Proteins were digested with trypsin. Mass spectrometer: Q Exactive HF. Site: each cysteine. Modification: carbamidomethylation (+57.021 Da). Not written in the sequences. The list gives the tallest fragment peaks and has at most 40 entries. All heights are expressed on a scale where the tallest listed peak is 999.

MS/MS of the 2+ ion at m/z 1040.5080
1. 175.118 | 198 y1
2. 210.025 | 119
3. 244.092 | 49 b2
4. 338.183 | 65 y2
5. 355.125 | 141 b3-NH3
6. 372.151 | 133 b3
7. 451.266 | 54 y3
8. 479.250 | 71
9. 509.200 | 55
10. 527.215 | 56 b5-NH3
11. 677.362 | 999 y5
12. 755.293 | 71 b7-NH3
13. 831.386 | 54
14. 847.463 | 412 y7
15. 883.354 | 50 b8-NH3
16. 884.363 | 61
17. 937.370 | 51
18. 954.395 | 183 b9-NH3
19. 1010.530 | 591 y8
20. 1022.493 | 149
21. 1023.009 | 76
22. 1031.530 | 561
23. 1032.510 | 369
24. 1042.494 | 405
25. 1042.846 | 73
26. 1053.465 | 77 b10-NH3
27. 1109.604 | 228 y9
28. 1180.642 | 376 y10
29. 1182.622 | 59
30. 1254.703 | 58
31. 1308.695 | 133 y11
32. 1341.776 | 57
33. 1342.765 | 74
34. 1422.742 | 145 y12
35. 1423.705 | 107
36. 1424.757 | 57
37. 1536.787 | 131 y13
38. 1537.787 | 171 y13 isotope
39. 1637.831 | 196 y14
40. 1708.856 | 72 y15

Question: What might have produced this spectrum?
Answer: QDQATNNQAVYGLPELYR
Certainty: 99%

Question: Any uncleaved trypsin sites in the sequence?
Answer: None present.

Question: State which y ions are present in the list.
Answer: y1, y2, y3, y5, y7, y8, y9, y10, y11, y12, y13, y14 and y15.

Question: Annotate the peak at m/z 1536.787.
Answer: The m/z 1536.787 peak is y13, meaning the last 13 residues (NNQAVYGLPELYR), charge 1+.